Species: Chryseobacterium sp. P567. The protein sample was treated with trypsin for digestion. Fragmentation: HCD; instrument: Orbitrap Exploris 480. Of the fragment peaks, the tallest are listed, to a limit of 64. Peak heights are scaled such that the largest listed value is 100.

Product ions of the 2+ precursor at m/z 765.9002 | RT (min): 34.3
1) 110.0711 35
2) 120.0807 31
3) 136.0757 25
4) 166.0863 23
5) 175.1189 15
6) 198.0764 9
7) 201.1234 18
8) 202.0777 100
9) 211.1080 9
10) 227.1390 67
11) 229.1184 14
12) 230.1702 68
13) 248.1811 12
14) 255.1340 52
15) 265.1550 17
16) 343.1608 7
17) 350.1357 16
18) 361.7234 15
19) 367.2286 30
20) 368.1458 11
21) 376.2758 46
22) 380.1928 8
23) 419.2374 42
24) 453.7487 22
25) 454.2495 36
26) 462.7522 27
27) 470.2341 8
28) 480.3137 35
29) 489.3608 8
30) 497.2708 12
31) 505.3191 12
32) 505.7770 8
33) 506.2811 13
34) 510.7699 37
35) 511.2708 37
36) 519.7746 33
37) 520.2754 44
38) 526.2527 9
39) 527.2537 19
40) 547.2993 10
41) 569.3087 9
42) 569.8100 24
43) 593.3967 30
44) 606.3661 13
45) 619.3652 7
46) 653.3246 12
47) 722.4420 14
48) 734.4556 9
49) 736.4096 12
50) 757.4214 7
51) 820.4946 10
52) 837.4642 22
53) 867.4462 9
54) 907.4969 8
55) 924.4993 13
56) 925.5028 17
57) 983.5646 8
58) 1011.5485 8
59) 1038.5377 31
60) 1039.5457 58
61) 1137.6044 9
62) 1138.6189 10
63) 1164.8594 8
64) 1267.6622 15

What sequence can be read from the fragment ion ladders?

The 2+ precursor ion, m/z 765.9002, has neutral mass 1529.786 Da.

b ladder from the N-terminus, baseline proton = 1.007:
b1 367.2286: +366.2213 = H with the terminal +229.16
b2 480.3137: +113.0851 = L/I
b3 593.3967: +113.0830 = L/I
b4 722.4420: +129.0453 = E
b5 837.4642: +115.0222 = D
b6 924.4993: +87.0351 = S
b7 1038.5377: +114.0384 = N
b8 1137.6044: +99.0667 = V
Taking water and the last b ion from MH+ leaves 375.18 = a gap, not read here

That gives (tmt)-HLLEDSNV{375.18}; these steps do not settle the rest. L = Leu or Ile.

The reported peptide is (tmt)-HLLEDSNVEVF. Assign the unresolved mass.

375.18: EVF, 375.179 by calculation
Peptide mass: 1529.793 Da (calculated).

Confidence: near certain
Peak annotations: 110.0711 = immonium H, 120.0807 = immonium F, 166.0863 = y1, 230.1702 = intact tag, 265.1550 = y2, 343.1608 = int. NVE, 367.2286 = b1, 419.2374 = b5²⁺, 453.7487 = b6-H2O²⁺, 462.7522 = b6²⁺, 480.3137 = b2, 510.7699 = b7-H2O²⁺, 511.2708 = b7-H2O²⁺ 13C, 519.7746 = b7²⁺, 569.3087 = b8²⁺, 593.3967 = b3, 722.4420 = b4, 837.4642 = b5, 924.4993 = b6, 1038.5377 = b7, 1137.6044 = b8